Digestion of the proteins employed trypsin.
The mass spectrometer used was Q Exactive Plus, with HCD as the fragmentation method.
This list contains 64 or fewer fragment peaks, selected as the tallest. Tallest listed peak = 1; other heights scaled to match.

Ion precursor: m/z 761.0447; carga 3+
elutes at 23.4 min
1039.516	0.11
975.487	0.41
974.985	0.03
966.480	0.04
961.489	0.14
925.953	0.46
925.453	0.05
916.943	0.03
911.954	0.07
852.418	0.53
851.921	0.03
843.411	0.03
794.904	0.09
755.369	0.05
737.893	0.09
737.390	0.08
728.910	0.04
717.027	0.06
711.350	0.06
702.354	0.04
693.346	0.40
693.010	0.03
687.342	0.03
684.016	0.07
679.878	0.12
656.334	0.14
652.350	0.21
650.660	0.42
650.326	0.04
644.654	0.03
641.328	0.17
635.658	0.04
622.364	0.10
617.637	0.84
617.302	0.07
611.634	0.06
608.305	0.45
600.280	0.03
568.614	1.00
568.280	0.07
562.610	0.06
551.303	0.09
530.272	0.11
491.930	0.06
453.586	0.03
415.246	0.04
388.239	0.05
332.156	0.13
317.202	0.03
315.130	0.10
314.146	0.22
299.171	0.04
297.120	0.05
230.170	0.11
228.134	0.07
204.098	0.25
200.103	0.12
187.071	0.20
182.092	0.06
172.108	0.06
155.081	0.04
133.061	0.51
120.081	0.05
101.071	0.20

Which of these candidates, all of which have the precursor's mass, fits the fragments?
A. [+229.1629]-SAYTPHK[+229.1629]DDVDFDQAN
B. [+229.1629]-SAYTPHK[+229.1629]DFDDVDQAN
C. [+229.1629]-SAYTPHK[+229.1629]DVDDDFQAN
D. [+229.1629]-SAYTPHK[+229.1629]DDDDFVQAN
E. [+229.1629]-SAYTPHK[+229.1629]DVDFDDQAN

D

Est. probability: 0.99
Peak assignments:
101.071	immonium Q
120.081	immonium F
133.061	y1
187.071	y2-17
204.098	y2
230.170	intact tag
299.171	VQA internal
314.146	y3-18
315.130	y3-17
317.202	b1
332.156	y3
388.239	b2
551.303	b3
622.364	b7^2
652.350	b4
679.878	b8^2
737.390	b9^2
737.893	b9^2+i
755.369	precursor-17^3
794.904	b10^2
843.411	b11-18^2
852.418	b11^2
916.943	b12-18^2
925.953	b12^2
966.480	b13-18^2
975.487	b13^2
1039.516	b14^2